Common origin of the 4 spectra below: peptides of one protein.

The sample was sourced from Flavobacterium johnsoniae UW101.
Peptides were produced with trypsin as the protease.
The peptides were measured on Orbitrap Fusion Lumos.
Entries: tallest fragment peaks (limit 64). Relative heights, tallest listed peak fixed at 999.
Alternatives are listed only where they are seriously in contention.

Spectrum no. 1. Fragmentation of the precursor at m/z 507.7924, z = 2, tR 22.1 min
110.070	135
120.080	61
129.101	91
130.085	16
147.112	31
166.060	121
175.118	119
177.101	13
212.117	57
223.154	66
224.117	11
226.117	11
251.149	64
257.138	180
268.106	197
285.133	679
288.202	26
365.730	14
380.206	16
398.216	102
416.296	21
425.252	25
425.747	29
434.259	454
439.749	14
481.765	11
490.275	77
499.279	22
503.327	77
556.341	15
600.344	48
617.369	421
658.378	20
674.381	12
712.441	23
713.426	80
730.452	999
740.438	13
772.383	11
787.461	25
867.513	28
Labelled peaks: 175.118: y1 +R, 288.202: y2 +L, 416.296: y3 +K, 503.327: y4 +S, 617.369: y5 +N, 730.452: y6 +L, 365.730: y6 2+, 867.513: y7 +H, 434.259: y7 2+, 285.133: b2 +FH, 398.216: b3 +L, 600.344: y5-NH3, 712.441: y6-H2O, 713.426: y6-NH3, 425.252: y7-H2O 2+, 425.747: y7-NH3 2+, 380.206: b3-H2O, 257.138: a2, 499.279: prec-NH3 2+, 223.154: internal-HL-CO, 251.149: internal-HL, 110.070: imm(H), 120.080: imm(F)
Peptide call: FHLNSKLR - 0.99

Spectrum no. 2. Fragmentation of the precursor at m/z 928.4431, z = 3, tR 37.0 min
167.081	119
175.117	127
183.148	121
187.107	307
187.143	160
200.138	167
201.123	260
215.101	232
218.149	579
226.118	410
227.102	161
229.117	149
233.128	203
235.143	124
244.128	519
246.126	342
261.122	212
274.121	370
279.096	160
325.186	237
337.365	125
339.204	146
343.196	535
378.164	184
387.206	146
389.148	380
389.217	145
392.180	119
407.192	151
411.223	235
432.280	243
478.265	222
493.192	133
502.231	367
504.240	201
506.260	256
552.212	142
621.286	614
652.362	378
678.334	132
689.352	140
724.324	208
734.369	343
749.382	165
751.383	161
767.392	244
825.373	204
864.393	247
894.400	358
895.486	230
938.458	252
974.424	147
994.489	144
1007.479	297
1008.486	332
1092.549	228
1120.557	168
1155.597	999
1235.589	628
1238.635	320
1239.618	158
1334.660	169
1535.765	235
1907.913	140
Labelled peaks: 218.149: y2 +AK, 432.280: y4 +TL, 652.362: y6 +GY, 767.392: y7 +D, 895.486: y8 +K, 1155.597: y10 +PY, 244.128: b2 +KD, 343.196: b3 +V, 506.260: b4 +Y, 621.286: b5 +D, 734.369: b6 +L, 894.400: b7 +C[+57.0215], 1007.479: b8 +I, 504.240: b8 2+, 1120.557: b9 +L, 1235.589: b10 +D, 1334.660: b11 +V, 200.138: y2-H2O, 201.123: y2-NH3, 749.382: y7-H2O, 1238.635: y11-CH4SO, 226.118: b2-H2O, 227.102: b2-NH3, 325.186: b3-H2O, 478.265: a4, 187.107: internal-DV-CO, 215.101: internal-DV, 229.117: internal-DL, 233.128: internal-PY-CO, 246.126: internal-LC[+57.0215]-CO, 261.122: internal-PY, 274.121: internal-LC[+57.0215], 279.096: internal-YD, 378.164: internal-DVY, 387.206: internal-LC[+57.0215]I, 389.148: internal-DLC[+57.0215], 389.217: internal-PYK, 392.180: internal-YDL, 407.192: internal-YKD, 493.192: internal-DVYD, 502.231: internal-DLC[+57.0215]I, 552.212: internal-YDLC[+57.0215], 724.324: internal-PYKDGY, 1008.486: b8 13C
Peptide call: KDVYDLC[+57.0215]ILDVM[+15.9949]M[+15.9949]PYKDGYTLAK - 0.98

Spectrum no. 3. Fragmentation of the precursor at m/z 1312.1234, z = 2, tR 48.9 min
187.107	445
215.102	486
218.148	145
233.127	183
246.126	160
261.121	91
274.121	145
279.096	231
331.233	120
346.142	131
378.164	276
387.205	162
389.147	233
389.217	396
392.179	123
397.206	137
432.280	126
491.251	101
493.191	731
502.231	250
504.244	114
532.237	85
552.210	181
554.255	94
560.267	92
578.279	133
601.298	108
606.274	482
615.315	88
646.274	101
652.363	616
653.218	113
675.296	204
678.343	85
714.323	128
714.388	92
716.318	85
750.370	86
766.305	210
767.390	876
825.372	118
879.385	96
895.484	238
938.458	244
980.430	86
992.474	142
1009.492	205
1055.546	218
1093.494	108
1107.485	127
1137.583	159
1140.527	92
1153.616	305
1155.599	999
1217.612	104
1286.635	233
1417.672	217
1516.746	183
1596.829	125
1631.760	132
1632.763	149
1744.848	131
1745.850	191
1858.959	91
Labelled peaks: 218.148: y2 +AK, 331.233: y3 +L, 432.280: y4 +T, 652.363: y6 +GY, 767.390: y7 +D, 895.484: y8 +K, 1155.599: y10 +PY, 1286.635: y11 +M, 1417.672: y12 +M, 1516.746: y13 +V, 1631.760: y14 +D, 1744.848: y15 +L, 1009.492: y17 2+ +C[+57.0215]I, 215.102: b2 +DV, 378.164: b3 +Y, 493.191: b4 +D, 606.274: b5 +L, 766.305: b6 +C[+57.0215], 879.385: b7 +I, 992.474: b8 +L, 750.370: y7-NH3, 1137.583: y10-H2O, 187.107: a2, 578.279: a5, 233.127: internal-PY-CO, 246.126: internal-LC[+57.0215]-CO, 261.121: internal-PY, 274.121: internal-LC[+57.0215], 279.096: internal-YD, 346.142: internal-DVM, 387.205: internal-LC[+57.0215]I, 389.147: internal-DLC[+57.0215], 389.217: internal-PYK, 392.179: internal-YDL, 491.251: internal-VYDL, 502.231: internal-DLC[+57.0215]I, 504.244: internal-PYKD, 552.210: internal-YDLC[+57.0215], 1632.763: y14 13C, 1745.850: y15 13C
Peptide call: DVYDLC[+57.0215]ILDVMMPYKDGYTLAK - 0.99

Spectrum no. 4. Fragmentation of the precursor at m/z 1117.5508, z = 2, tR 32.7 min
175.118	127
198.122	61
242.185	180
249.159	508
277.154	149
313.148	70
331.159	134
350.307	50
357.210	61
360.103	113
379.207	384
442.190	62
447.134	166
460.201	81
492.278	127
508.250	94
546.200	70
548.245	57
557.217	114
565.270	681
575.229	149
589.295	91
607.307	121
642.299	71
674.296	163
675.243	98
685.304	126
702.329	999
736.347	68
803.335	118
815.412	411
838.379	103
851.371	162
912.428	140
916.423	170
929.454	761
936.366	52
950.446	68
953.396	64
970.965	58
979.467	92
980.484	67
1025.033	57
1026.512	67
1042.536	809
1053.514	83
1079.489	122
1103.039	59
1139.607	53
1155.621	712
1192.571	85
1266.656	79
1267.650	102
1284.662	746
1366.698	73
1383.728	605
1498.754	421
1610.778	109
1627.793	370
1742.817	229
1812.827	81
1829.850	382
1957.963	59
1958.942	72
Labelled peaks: 175.118: y1 +R, 379.207: y3 +GF, 508.250: y4 +E, 565.270: y5 +G, 702.329: y6 +H, 815.412: y7 +I, 929.454: y8 +N, 1042.536: y9 +L, 1155.621: y10 +I, 1284.662: y11 +E, 1383.728: y12 +V, 1498.754: y13 +D, 1627.793: y14 +E, 1742.817: y15 +D, 1829.850: y16 +S, 1957.963: y17 +K, 979.467: y17 2+, 277.154: b2 +YL, 492.278: b4 +KS, 607.307: b5 +D, 736.347: b6 +E, 851.371: b7 +D, 950.446: b8 +V, 1079.489: b9 +E, 1192.571: b10 +I, 548.245: y5-NH3, 685.304: y6-NH3, 912.428: y8-NH3, 1266.656: y11-H2O, 1267.650: y11-NH3, 1366.698: y12-NH3, 1610.778: y14-NH3, 1812.827: y16-NH3, 970.965: y17-NH3 2+, 589.295: b5-H2O, 249.159: a2, 242.185: internal-LK, 313.148: internal-KSD-H2O, 331.159: internal-KSD, 360.103: internal-DED, 447.134: internal-SDED, 460.201: internal-KSDE
Peptide call: YLKSDEDVEILNIHGEGFR - 0.99

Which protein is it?
Two component transcriptional regulator, winged helix family (Fjoh_3460, A5FEA3).

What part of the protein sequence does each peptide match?
KDVYDLCILDVMMPYKDGYTLAK (47-69), DVYDLCILDVMMPYKDGYTLAK (48-69), FHLNSKLR (142-149), YLKSDEDVEILNIHGEGFR (211-229).

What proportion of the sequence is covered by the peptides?
21%, that is 50 of 238 residues.